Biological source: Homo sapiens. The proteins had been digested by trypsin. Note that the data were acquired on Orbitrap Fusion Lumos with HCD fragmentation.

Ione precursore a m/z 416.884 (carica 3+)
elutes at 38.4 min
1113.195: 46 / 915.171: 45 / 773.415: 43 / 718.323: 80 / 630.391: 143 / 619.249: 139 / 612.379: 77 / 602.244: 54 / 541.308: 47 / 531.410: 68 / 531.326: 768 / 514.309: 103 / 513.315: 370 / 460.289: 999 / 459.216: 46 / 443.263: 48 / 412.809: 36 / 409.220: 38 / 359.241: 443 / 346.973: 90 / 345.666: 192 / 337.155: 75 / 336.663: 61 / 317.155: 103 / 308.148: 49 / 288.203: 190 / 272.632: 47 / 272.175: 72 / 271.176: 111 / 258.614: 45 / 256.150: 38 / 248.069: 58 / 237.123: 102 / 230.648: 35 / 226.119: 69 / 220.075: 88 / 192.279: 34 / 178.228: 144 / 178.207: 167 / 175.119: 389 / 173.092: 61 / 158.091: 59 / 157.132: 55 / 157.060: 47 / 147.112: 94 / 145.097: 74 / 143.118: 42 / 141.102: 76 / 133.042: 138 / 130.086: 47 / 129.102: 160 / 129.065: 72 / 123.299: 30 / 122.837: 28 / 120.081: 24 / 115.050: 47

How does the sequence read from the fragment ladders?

At charge 3+, a precursor m/z of 416.884 gives a neutral mass of 1247.630 Da.

Starting from water plus a proton (19.018), the y series reads from the C-terminus:
y1 175.119: +156.101 = R
y2 288.203: +113.084 = L/I
y3 359.241: +71.038 = A
y4 460.289: +101.048 = T
y5 531.326: +71.037 = A
y6 630.391: +99.065 = V
From: last y ion; to: whole peptide (MH+); difference: 618.25 = a gap of unknown composition

The b ladder begins at 1.007 (a proton) and is read from the N-terminus:
b2 248.069: +247.062 = a gap that fits C(+57.02) + S (order open)
b(n) 619.249: +371.180 = a gap of unknown composition
b(n) 718.323: +99.074 = V

Reading, N- to C-terminus: <gap 247.062><gap 371.180>VATALR (unresolved stretches are given as masses). L = Leu or Ile.

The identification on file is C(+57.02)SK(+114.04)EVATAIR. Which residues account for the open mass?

The gap of 247.062 is C(+57.02)S, calculated 247.063.
The gap of 371.180 is K(+114.04)E, calculated 371.180.
Peptide mass: 1247.629 Da (calculated).

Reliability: confident, 99%
Fragment assignments:
a1	133.042
int AT-CO	145.097
y1-NH3	158.091
int AT	173.092
y1	175.119
a2	220.075
y4^2	230.648
b2	248.069
y2-NH3	271.176
y2	288.203
y3	359.241
y4-NH3	443.263
int SK(+114.04)E	459.216
y4	460.289
y5-H2O	513.315
y5	531.326
y6-H2O	612.379
b4	619.249
y6	630.391
b5	718.323